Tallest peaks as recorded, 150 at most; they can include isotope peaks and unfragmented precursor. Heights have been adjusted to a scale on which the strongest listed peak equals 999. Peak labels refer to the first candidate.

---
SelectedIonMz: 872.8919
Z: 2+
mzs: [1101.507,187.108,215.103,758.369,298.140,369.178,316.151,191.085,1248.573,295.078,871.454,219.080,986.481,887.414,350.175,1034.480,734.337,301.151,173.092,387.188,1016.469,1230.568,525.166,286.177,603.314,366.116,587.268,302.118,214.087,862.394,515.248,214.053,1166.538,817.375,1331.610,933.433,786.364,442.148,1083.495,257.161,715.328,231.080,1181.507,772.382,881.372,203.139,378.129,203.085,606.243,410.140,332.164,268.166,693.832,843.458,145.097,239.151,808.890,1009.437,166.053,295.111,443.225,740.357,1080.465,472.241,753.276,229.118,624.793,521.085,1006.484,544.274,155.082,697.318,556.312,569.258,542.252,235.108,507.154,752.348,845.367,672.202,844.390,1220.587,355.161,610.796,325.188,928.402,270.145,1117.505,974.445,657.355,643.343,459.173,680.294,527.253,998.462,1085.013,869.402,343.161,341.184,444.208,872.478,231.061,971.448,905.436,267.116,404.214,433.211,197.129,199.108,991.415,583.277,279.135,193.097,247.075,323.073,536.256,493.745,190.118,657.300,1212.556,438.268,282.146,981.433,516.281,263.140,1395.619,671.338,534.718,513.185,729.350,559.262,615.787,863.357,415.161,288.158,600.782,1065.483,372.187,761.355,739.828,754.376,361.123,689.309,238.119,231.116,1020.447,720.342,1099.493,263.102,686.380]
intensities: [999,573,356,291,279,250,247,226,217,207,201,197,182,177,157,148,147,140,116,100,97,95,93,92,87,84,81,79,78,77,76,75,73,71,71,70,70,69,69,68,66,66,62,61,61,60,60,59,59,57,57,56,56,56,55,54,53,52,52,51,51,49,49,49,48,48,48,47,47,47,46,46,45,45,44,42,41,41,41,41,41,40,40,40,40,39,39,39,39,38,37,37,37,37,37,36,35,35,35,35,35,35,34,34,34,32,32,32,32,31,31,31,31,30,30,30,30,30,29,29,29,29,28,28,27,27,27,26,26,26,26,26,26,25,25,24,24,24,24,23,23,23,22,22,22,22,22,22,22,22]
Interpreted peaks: internal TA-CO (145.097), internal TA-H2O (155.082), internal TA (173.092), a2 (187.108), internal M(ox)A-CO (191.085), y2 (203.139), b2 (215.103), internal M(ox)A (219.080), internal DI (229.118), internal DD (231.061), internal DF-CO (235.108), internal QK (257.161), internal DF (263.102), internal FM(ox)-CO (267.116), y3-CH4SO (286.177), a3 (288.158), internal M(ox)M(ox) (295.078), internal FM(ox) (295.111), b3-H2O (298.140), internal TAQ (301.151), b3 (316.151), y3-H2O (332.164), y3 (350.175), internal M(ox)M(ox)A (366.116), b4-H2O (369.178), internal QKD (372.187), internal DDF (378.129), b4 (387.188), internal DFM(ox) (410.140), y4-CH4SO (433.211), internal FM(ox)M(ox) (442.148), internal AQKD (443.225), internal DIDD (459.173), internal KDID (472.241), b9²⁺ (493.745), internal FM(ox)M(ox)A (513.185), b5 (515.248), internal DDFM(ox) (525.166), b10-H2O²⁺ (542.252), b11-H2O²⁺ (615.787), b11²⁺ (624.793), b6 (643.343), b12-H2O²⁺ (689.309), y12²⁺ (715.328), b7-H2O (740.357), b7 (758.369), b9 (986.481), b10-H2O (1083.495), b10 (1101.507), y10-CH4SO (1166.538), a11 (1220.587), b11-H2O (1230.568), b11 (1248.573), b12-CH4SO (1331.610), b12 (1395.619)
Peptide call: DVTAQKDIDDFM(ox)M(ox)AL
Chance of being right: 0.99
Next best: none in contention
PTMs: oxidation on M12 and oxidation on M13; Molecular formula: C73H117N17O28S2; Error: -0.2 ppm; Bonds covered: 11 of 14; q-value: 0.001; Protein match: Enolase (enol-1, Q27527); Residues: 83-97; Measured neutral mass: 1743.769 Da

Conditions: Sample species: Caenorhabditis elegans. Recorded for this sample: strain: syp-4::ha(ie29); gfp::cosa-1(meIs8); genotype: HA-tagged SYP-4, GFP-tagged COSA-1; material: meiotic nuclei from germline; time: young adult (48 hours after L1); medium: peptone-enriched nematode growth medium with E. coli OP50; treatment: bait: anti-HA antibody (SYP-4::HA); extract: anti-HA immunoprecipitation, in-gel digestion. Protease: chymotrypsin.